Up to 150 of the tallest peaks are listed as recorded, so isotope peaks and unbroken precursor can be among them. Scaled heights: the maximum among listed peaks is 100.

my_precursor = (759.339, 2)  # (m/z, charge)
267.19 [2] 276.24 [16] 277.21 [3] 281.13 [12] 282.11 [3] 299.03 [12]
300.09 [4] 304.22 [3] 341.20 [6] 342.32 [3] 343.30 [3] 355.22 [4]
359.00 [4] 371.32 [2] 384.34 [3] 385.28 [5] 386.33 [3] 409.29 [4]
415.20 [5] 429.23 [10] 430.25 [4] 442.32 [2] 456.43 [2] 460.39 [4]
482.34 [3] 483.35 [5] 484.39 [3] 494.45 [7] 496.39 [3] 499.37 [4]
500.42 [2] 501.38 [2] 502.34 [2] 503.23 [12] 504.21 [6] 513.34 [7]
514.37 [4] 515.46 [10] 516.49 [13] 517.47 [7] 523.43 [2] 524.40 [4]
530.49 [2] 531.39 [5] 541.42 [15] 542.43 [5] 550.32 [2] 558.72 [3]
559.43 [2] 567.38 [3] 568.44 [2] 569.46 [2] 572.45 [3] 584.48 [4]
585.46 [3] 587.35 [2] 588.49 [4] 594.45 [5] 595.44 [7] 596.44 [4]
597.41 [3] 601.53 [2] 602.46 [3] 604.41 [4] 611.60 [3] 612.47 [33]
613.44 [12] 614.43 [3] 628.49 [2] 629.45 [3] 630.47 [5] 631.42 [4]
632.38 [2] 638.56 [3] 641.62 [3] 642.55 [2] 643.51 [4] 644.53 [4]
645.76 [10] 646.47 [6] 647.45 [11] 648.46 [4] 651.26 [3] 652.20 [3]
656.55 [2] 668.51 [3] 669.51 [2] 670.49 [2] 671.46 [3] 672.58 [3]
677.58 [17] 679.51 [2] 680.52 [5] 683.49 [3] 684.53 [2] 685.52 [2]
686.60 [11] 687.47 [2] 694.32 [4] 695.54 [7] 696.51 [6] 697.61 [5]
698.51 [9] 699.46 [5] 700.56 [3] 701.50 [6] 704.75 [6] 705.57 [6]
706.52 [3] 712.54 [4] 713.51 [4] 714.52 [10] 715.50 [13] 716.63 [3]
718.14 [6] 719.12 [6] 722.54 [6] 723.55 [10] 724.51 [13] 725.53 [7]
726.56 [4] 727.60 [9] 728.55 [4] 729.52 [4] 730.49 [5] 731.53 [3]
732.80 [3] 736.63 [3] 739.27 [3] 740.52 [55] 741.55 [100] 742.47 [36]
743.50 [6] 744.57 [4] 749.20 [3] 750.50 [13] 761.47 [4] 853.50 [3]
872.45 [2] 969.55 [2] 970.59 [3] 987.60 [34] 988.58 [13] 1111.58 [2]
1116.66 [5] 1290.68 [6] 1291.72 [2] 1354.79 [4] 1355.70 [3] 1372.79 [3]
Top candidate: QVC[Propionamide]EPENPC[Carbamidomethyl]KDK 0.75; or anything else 0.25
Observed mass: 1516.663 Da
Peak labels: [(550.32, "y4"), (647.45, "y5 +P"), (987.60, "y8 +PEN"), (645.76, "y10++ +C[Propionamide]E"), (739.27, "b6-H2O"), (503.23, "a4"), (686.60, "y11-H2O++ or b11++"), (750.50, "prec-H2O++"), (648.46, "y5 iso1"), (988.58, "y8 iso1")]

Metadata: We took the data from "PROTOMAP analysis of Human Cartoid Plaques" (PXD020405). The sample analysed here came from Homo sapiens. Recorded for this sample: material: carotid atherosclerotic plaque tissue; clinical group: carotid atherosclerosis; method: SDS-PAGE in-gel tryptic digest, label-free LC-MS/MS; fraction: gel band 2. Enzyme used for proteolysis: trypsin. Dissociation method: CID. Expect fragment mass errors of up to 0.5 m/z.